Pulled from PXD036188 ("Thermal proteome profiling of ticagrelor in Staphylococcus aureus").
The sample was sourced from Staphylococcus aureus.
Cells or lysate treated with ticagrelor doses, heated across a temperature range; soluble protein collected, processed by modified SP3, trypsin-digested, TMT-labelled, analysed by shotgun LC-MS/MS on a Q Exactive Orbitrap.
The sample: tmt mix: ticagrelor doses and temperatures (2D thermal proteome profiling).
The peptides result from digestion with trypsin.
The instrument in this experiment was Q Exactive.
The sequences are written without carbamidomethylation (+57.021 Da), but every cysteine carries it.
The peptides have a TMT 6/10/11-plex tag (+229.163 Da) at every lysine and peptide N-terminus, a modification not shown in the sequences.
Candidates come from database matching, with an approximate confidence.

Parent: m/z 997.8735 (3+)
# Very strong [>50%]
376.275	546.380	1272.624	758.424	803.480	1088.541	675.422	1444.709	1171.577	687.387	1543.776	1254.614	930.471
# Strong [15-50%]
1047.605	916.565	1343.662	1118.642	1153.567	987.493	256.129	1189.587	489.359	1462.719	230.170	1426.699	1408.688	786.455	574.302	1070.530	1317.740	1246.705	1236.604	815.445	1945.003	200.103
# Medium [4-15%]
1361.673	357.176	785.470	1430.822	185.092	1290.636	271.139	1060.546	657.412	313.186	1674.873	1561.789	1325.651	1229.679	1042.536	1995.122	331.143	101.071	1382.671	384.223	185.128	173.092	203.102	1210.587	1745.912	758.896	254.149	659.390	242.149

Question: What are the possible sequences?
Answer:
#1 TNEIAGDGTTTATVLAQAMIQEGLK, firm, 99%

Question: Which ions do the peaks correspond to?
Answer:
* 376.28 = y1
* 546.38 = y3
* 1272.62 = b11-H2O
* 758.42 = b5
* 803.48 = y5
* 1088.54 = b9
* 675.42 = y4
* 1444.71 = b13-H2O
* 1171.58 = b10-H2O
* 687.39 = b4
* 1543.78 = b14-H2O
* 930.47 = b7
* 1047.61 = y7
* 916.57 = y6
* 1343.66 = b12-H2O
* 1118.64 = y8
* 987.49 = b8
* 1189.59 = b10
* 489.36 = y2
* 1462.72 = b13
* 230.17 = cleaved tag
* 786.46 = y5-NH3
* 574.30 = b3
* 1070.53 = b9-H2O
* 1317.74 = y10
* 1246.71 = y9
* 815.45 = b6
* 1945.00 = b18
* 200.10 = AQ internal
* 1361.67 = b12
* 357.18 = NEI internal
* 785.47 = y5-H2O
* 1430.82 = y11
* 185.09 = TT-H2O internal
* 1290.64 = b11
* 271.14 = AQA internal
* 1060.55 = a9
* 657.41 = y4-H2O
* 313.19 = LAQ internal
* 1674.87 = b15
* 1561.79 = b14
* 1229.68 = y9-NH3
* 331.14 = QAM internal
* 101.07 = imm(Q)
* 384.22 = LAQA internal
* 185.13 = IA internal
* 173.09 = TA internal
* 203.10 = TT internal
* 1745.91 = b16
* 659.39 = a4
* 242.15 = IQ internal

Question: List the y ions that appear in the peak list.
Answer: y1, y2, y3, y4, y5, y6, y7, y8, y9, y10 and y11.

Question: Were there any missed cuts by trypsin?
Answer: Zero.

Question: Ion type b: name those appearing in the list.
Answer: b3, b4, b5, b6, b7, b8, b9, b10, b11, b12, b13, b14, b15, b16 and b18.